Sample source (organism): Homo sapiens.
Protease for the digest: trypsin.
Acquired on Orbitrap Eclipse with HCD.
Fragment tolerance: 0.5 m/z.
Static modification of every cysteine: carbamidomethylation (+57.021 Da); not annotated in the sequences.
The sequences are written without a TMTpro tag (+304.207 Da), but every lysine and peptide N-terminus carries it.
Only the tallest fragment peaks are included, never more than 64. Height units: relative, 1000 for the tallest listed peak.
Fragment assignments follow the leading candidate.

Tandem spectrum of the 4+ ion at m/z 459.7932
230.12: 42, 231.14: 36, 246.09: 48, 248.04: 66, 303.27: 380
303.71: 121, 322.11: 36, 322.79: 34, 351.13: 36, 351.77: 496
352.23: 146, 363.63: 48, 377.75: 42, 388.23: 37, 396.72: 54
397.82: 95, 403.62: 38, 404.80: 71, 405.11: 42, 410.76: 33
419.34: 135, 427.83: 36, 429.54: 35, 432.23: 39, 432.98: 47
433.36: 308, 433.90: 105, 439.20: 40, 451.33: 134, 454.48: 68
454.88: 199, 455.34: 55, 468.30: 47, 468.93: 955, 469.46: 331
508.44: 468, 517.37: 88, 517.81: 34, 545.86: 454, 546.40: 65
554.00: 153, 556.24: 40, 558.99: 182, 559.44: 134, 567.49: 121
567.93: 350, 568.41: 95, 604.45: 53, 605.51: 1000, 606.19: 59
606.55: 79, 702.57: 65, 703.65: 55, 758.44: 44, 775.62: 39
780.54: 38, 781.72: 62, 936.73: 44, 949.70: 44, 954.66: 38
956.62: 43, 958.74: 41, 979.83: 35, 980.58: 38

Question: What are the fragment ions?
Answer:
303.27: y3++
351.77: y4++
397.82: b2++
433.36: y1-H2O or b3++
451.33: y1
468.93: b4++
508.44: y2
517.37: b5++
558.99: b6-H2O++
567.93: b6++
605.51: y3
702.57: y4
936.73: b4

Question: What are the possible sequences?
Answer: KGAAPTPPGK (0.99)

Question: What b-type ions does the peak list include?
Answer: b2, b4, b5 and b6.

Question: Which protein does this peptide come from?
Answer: Treacle protein (TCOF1, Q13428), residues 909 to 918.

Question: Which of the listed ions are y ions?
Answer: y1, y2, y3 and y4.

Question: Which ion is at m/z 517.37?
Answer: Ion: b5++. m/z: 517.37. Corresponds to the first 5 residues (KGAAP), charge 2+.